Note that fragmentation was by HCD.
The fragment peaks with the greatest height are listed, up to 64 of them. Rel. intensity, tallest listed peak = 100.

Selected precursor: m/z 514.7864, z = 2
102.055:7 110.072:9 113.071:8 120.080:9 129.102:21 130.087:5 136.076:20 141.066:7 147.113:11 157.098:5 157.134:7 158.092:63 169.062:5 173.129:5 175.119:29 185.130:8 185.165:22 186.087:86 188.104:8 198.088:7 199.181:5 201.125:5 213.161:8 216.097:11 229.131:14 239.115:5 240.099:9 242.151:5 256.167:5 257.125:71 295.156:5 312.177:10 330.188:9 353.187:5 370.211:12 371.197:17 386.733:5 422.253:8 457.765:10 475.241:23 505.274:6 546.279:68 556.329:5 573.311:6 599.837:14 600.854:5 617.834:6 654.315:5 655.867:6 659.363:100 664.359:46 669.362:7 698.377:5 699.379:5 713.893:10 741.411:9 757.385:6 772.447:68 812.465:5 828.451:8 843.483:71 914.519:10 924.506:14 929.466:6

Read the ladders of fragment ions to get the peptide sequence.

From precursor m/z 514.7864 and charge 2+, the neutral mass comes to 1027.558 Da.

y ions read from the C-terminal end; the starting point is water plus a proton (19.018):
y1 175.119: +156.101 = R
y2 312.177: +137.058 = H
y3 475.241: +163.064 = Y
y4 546.279: +71.038 = A
y5 659.363: +113.084 = L/I
y6 772.447: +113.084 = L/I
y7 843.483: +71.036 = A
y8 914.519: +71.036 = A
Mass difference, last y ion to MH+: 114.05 = N

The b-ion series, read from the N-terminus, with a start of 1.007 (one proton):
b2 186.087: +185.080 = possibly A + N, or G + Q
b3 257.125: +71.038 = A
b4 370.211: +113.086 = L/I

The peptide NAALLAYHR is the match, with a theoretical mass of 1027.556 Da. The steps do not tell L from I, so the letters chosen there are not shown by the ladders.

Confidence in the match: very strong, 99%
What each peak is: 110.072 is immonium H, 136.076 is immonium Y, 157.134 is internal AL-CO, 158.092 is a2, 169.062 is b2-NH3, 175.119 is y1, 185.130 is internal AL, 186.087 is b2, 229.131 is a3, 239.115 is b3-H2O, 240.099 is b3-NH3, 256.167 is internal AAL, 257.125 is b3, 295.156 is y2-NH3, 312.177 is y2, 330.188 is y5++, 353.187 is b4-NH3, 370.211 is b4, 457.765 is y8++, 475.241 is y3, 546.279 is y4, 659.363 is y5, 699.379 is b7-H2O, 772.447 is y6, 843.483 is y7, 914.519 is y8